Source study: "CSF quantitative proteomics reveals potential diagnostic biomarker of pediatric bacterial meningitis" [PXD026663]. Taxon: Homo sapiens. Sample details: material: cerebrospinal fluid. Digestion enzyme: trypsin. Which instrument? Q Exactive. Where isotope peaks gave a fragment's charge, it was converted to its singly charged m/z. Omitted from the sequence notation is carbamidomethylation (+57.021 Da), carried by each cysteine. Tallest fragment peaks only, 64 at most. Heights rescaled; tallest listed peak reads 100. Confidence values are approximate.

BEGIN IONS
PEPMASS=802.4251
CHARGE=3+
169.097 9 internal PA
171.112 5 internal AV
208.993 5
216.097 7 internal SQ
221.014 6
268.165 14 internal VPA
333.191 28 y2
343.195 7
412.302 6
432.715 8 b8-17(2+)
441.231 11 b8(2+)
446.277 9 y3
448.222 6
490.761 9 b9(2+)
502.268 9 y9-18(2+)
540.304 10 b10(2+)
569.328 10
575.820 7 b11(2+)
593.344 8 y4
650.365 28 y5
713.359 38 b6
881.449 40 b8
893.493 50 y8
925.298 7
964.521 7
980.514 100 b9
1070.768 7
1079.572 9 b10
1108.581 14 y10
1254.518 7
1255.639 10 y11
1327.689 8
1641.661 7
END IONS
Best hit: KENNQVPAVVAFSQGSVGFLWK
Estimated confidence: confident, 99%
Next best: none found
PTMs: none; Formula: C111H169N29O31; Mass error: -0.2 ppm; Bond coverage: 11 of 21; From protein: Nidogen-1 (NID1, P14543); Taxon: Homo sapiens; Precursor neutral mass: 2404.253 Da; Order taken from the database: K1-V6, P7-A8, S13-Q14, G15-V17, W21-K22